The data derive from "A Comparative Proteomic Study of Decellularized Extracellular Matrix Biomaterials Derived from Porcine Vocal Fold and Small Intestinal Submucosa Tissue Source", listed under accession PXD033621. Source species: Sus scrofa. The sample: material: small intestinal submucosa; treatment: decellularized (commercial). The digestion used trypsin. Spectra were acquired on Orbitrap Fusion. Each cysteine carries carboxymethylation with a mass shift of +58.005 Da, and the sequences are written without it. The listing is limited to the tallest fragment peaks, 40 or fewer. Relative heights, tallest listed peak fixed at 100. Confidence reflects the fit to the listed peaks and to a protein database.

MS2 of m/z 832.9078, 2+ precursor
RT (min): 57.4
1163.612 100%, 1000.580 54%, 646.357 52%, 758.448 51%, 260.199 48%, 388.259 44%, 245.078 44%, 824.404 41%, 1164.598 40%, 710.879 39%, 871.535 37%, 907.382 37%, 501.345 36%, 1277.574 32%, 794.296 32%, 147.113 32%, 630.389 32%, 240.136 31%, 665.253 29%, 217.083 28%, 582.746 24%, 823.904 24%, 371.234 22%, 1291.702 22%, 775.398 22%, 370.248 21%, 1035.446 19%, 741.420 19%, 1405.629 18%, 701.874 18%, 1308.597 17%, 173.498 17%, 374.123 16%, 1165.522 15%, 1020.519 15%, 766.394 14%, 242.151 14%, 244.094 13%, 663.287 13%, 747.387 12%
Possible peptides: {"DEEKM(diox)ELQEIQLK": 0.45, "DEEKM(diox)EIQEIQLK": 0.45}
Observed mass: 1663.801 Da
Annotated peaks, taking the likeliest candidate:
147.113 → y1
217.083 → a2
242.151 → internal-LQ
245.078 → b2
260.199 → y2
370.248 → y3-H2O
371.234 → y3-NH3
374.123 → b3
388.259 → y3
501.345 → y4
582.746 → b9 2+
630.389 → y5
646.357 → y10 2+
665.253 → b5
701.874 → y11-H2O 2+
710.879 → y11 2+
741.420 → y6-NH3
758.448 → y6
766.394 → y12-H2O 2+
775.398 → y12 2+
794.296 → b6
823.904 → parent-H2O 2+
824.404 → parent-NH3 2+
871.535 → y7
907.382 → b7
1000.580 → y8
1035.446 → b8
1163.612 → y9
1277.574 → b10
1291.702 → y10
1405.629 → b11